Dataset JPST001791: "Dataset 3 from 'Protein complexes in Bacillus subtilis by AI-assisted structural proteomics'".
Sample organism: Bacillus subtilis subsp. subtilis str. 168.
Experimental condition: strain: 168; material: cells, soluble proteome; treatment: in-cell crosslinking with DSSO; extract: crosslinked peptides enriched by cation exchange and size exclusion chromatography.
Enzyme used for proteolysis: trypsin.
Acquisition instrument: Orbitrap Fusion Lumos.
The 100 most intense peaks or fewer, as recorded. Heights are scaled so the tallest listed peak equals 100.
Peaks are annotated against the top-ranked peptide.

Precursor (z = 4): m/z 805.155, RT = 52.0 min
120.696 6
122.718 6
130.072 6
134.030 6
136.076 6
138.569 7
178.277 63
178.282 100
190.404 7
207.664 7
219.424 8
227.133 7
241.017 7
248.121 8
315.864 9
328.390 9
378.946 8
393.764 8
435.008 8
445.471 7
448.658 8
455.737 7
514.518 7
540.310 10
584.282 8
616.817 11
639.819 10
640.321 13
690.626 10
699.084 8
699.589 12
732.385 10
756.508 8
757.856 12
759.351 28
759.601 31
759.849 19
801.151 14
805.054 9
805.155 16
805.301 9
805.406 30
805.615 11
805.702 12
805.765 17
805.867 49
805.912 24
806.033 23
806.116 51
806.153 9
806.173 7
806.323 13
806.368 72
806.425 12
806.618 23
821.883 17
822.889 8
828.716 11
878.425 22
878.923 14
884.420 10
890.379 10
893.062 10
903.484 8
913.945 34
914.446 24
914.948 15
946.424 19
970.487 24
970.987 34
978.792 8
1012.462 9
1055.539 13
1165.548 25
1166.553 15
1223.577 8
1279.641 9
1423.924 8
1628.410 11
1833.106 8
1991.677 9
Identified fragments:
y13++ 757.856
y14++ +Q 821.883
y15++ +I 878.425
y16++ +A 913.945
y17++ +L 970.487
y19++ +GI 1055.539
b12 1165.548
b13++ +I 639.819
precursor++++ 805.155
b13++ 13C 640.321
precursor++++ 13C 805.406
y15++ 13C 878.923
y16++ 13C 914.446
y16++ 13C2 914.948
y17++ 13C 970.987
b12 13C 1166.553
Candidates:
  DAVHIGEVTADGILAIQNQDGQQM[Oxidation]IHAQTK [0.60]
  something else [0.40]
Precursor neutral mass: 3216.591 Da